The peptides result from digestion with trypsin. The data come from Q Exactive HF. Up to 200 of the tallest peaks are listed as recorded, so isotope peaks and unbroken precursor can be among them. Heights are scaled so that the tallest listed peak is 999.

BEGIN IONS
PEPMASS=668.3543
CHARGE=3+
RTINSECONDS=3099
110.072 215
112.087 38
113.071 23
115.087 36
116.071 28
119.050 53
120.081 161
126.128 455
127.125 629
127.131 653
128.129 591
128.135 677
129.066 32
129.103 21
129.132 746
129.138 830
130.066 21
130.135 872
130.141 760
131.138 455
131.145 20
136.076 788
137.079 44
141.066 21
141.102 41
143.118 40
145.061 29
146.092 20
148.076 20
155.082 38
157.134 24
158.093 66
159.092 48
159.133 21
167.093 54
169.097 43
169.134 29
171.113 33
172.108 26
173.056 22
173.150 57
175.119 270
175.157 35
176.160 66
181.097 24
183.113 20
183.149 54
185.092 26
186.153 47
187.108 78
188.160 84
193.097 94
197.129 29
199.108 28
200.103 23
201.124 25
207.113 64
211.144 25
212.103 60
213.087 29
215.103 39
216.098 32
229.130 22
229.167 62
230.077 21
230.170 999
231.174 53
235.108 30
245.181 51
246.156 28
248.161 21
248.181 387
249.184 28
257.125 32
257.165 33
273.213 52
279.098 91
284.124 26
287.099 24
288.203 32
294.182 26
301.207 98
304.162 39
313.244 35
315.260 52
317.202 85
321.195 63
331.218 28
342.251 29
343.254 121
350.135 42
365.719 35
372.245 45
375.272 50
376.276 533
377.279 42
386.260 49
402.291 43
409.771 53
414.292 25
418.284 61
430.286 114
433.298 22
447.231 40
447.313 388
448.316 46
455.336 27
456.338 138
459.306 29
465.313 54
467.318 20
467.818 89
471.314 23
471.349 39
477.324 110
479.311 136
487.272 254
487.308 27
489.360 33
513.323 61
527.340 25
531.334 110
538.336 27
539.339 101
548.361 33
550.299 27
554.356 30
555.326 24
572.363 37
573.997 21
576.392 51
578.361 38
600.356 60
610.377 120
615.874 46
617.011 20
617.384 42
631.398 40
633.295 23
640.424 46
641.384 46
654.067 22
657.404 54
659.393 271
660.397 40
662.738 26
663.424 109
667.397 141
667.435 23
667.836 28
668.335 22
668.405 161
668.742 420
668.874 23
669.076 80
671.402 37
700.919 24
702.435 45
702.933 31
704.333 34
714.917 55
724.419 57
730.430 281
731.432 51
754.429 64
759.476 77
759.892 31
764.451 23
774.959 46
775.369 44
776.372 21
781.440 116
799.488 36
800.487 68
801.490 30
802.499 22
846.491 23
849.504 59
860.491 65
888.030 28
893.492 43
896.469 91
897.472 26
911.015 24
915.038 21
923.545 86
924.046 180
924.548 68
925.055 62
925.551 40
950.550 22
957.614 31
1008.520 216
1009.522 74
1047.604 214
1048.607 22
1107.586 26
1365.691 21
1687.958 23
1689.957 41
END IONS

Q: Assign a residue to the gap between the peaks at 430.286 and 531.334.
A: Gap: 101.048 | Match: threonine (T) | Residue mass: 101.048

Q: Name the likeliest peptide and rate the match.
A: (tmt)-SITQAYDVDGGGYAK(tmt)
Est. probability: 0.99

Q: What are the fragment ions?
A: [(126.13, "tag reporter"), (127.13, "tag reporter"), (127.13, "tag reporter"), (128.13, "tag reporter"), (128.14, "tag reporter"), (129.13, "tag reporter"), (129.14, "tag reporter"), (130.14, "tag reporter"), (130.14, "tag reporter"), (131.14, "tag reporter"), (131.15, "tag reporter"), (136.08, "immonium Y"), (137.08, "immonium Y+i"), (230.08, "int. DGG"), (230.17, "intact tag"), (231.17, "intact tag+i"), (287.10, "int. DGGG"), (317.20, "b1"), (350.14, "int. AYD"), (376.28, "y1"), (377.28, "y1+i"), (402.29, "a2"), (430.29, "b2"), (447.31, "y2"), (448.32, "y2+i"), (513.32, "b3-18"), (531.33, "b3"), (610.38, "y3"), (631.40, "a4"), (641.38, "b4-18"), (659.39, "b4"), (660.40, "b4+i"), (702.44, "a5"), (724.42, "y5"), (730.43, "b5"), (731.43, "b5+i"), (781.44, "y6"), (893.49, "b6"), (896.47, "y7"), (897.47, "y7+i"), (1008.52, "b7"), (1009.52, "b7+i"), (1107.59, "b8")]

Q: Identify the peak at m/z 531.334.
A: The signal at m/z 531.334 is annotated b3: the first 3 residues (SIT), charge 1+.

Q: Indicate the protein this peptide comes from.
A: thioredoxin-dependent peroxiredoxin (Synpcc7942_2180, Q31L59), residues 97 to 111.